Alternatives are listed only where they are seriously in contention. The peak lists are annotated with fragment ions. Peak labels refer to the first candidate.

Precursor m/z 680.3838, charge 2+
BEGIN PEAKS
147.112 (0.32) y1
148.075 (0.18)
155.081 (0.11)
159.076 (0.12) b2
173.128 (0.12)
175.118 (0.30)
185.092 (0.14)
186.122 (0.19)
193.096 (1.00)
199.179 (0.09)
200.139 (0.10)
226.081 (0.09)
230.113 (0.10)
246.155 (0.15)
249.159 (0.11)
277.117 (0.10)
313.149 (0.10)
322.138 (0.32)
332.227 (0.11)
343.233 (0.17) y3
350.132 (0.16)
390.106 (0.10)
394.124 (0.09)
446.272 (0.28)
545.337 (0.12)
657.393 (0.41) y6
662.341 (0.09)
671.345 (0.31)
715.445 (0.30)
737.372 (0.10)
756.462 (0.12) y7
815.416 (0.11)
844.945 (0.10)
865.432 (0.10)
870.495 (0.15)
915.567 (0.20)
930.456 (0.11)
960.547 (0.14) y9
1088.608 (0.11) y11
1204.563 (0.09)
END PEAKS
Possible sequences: {"ASIGAGFVAKDPVK": 0.99}
Formula: C62H102N16O18; Monoisotopic mass: 1358.7558 Da; Mass error: -2.0 ppm; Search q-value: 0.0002; Protein match: Kinase adenylate kinase (ADK, B7FYD8); Residues: 92-105; Species: Phaeodactylum tricornutum; Order taken from the database: A1-S2, G4-A5, G6-F7, A9-D11, P12-V13

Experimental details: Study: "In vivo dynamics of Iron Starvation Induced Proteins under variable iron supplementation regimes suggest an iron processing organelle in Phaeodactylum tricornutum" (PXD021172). In terms of species, the sample is from Phaeodactylum tricornutum. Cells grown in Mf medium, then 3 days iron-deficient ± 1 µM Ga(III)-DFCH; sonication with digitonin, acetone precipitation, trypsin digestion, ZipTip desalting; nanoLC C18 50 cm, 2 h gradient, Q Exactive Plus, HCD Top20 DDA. Proteolysis: trypsin. The mass spectrometer used for acquisition was Q Exactive Plus.